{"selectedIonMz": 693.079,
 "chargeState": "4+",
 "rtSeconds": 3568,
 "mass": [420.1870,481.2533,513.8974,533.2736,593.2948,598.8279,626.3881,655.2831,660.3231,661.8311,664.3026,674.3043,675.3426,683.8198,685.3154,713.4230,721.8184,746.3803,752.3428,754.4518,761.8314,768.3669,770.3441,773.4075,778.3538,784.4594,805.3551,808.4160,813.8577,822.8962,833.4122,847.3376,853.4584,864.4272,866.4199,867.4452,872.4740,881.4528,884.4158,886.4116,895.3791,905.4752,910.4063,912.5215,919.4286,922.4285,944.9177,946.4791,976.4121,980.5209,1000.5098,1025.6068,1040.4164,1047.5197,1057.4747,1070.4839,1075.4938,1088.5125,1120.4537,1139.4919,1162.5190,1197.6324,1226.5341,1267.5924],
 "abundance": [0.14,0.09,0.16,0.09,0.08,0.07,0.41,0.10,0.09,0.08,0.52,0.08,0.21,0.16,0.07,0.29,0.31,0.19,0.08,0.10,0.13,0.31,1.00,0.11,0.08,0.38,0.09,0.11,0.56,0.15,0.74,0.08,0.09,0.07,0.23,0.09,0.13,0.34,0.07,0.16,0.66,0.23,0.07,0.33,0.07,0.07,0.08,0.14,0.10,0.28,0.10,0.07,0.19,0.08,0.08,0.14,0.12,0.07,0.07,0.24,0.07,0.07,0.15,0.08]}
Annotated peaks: 664.3026 y11++, 721.8184 y12++, 770.3441 y13++, 513.8974 y13+++, 813.8577 y14++, 944.9177 y16++, 768.3669 b6+, 881.4528 b7+, 980.5209 b8+, 922.4285 b16++, 761.8314 y13-NH3++, 1057.4747 y18-NH3++, 864.4272 b7-NH3+, 853.4584 a7+, 655.2831 int. PQHYE
Best candidate: LPQHYELVYSPDSQEGHEREEAR, 90%
Chemical formula: C119H177N35O42
Theoretical neutral mass: 2768.2790 Da
Intensity explained: 35%
Backbone bonds with an ion: 8 of 22
Protein's organism: Toxoplasma gondii
Precursor neutral mass: 2768.287 Da
Stretches of unproven order: L1-E6, S13-G16, H17-R23

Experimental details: The study's record names Homo sapiens and Toxoplasma gondii RH. Sample details: strain: RH AP2XII-1 mAID / AP2XI-2 mAID; material: infected human foreskin fibroblast cells; genotype: AP2XII-1 and AP2XI-2 conditional double knockdown (auxin-inducible degron); treatment: indole-3-acetic acid (AP2 depletion); time: 48 h; medium: DMEM with 10% fetal bovine serum. Digestion of the proteins employed trypsin. Instrument for these spectra: Q Exactive HF.